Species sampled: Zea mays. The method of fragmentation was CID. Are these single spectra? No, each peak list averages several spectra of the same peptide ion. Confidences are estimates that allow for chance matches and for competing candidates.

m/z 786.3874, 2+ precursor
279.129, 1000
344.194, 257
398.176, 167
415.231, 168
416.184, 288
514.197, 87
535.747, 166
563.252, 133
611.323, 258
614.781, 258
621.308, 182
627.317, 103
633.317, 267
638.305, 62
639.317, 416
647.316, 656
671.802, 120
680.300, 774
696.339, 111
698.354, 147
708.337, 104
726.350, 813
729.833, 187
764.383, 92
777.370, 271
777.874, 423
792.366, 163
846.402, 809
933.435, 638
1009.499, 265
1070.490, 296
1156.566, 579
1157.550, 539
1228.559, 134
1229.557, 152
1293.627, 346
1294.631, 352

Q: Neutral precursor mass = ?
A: M = (m/z − 1.00728) × 2 = 1570.760 Da.

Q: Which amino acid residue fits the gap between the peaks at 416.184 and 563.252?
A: The residue mass of phenylalanine (F) is 147.068, which matches the gap of 147.068.

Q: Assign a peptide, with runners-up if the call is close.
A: LVMASHSPSVFHPY
Reliability: very strong

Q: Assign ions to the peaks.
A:
279.129,y2+
726.350,b7+
846.402,y7+
680.300,y12++
647.316,b12++
933.435,y8+
1156.566,b11+
1157.550,b11+ 13C
777.874,prec-H2O++ 13C
639.317,b6+
1294.631,b12+ 13C
1293.627,b12+
1070.490,y9+
416.184,y3+
777.370,prec-H2O++
1009.499,b10+
614.781,y11++
611.323,a6+
344.194,b3+
729.833,y13++
621.308,b6-H2O+
415.231,b4+
398.176,y3-H2O+
535.747,y9++
1229.557,y11+ 13C
698.354,a7+
1228.559,y11+
563.252,y4+
708.337,b7-H2O+
638.305,b12-H2O++

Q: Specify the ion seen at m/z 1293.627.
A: m/z 1293.627 is identified as b12+, representing the first 12 residues (LVMASHSPSVFH), charge 1+.

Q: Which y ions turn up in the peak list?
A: y2, y3, y4, y7, y8, y9, y11, y12 and y13.

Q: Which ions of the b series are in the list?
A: b3, b4, b6, b7, b10, b11 and b12.

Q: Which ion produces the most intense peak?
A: Assignment for m/z 279.129: y2+, i.e. the last 2 residues (PY), charge 1+.